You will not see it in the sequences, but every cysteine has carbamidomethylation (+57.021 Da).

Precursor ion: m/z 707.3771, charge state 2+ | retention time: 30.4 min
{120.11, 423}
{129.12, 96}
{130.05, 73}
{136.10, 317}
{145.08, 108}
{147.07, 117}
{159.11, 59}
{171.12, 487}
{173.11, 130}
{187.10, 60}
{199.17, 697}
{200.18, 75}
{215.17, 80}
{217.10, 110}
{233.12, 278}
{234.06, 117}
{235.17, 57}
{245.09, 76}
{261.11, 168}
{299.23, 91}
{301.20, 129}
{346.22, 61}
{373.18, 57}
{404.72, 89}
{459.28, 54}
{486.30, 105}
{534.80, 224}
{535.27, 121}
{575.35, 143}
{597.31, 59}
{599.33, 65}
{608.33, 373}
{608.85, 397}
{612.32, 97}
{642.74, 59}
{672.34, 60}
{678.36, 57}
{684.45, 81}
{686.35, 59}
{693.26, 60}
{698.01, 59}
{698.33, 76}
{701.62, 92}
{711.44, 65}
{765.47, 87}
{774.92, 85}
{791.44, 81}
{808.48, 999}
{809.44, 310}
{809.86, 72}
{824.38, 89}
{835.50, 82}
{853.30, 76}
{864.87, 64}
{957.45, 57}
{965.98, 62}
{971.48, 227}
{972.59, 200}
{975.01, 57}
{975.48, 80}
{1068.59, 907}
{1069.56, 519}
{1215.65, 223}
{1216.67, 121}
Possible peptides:
  VVFPYPNSYISK - 0.99
Mods: none
Precursor mass error: +4.0 ppm
Protein match: Uncharacterized protein (Nmar_1476, A9A4R8)
Location: 281-292
Organism: Nitrosopumilus maritimus
Measured neutral mass: 1412.740 Da
Matched peaks:
147.07	y_1
597.31	y_5
711.44	y_6
808.48	y_7
404.72	y_7^2
971.48	y_8
486.30	y_8^2
1068.59	y_9
534.80	y_9^2
1215.65	y_10
608.33	y_10^2
199.17	b_2
346.22	b_3
129.12	y_1-18
217.10	y_2-17
791.44	y_7-17
599.33	y_10-18^2
686.35	b_6-17
171.12	a_2
698.33	prec-18^2
120.11	immonium F
136.10	immonium Y
809.44	y_7 M+1
1069.56	y_9 M+1
1216.67	y_10 M+1

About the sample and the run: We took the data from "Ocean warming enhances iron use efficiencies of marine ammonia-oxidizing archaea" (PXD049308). The sample was sourced from Nitrosopumilus maritimus SCM1. Recorded for this sample: strain: SCM1; material: whole cells; medium: trace metal clean medium with 1 mM ammonia. Proteins were proteolysed with trypsin. Measured on Orbitrap Fusion. MS2 resolution: low (0.5 m/z tolerance).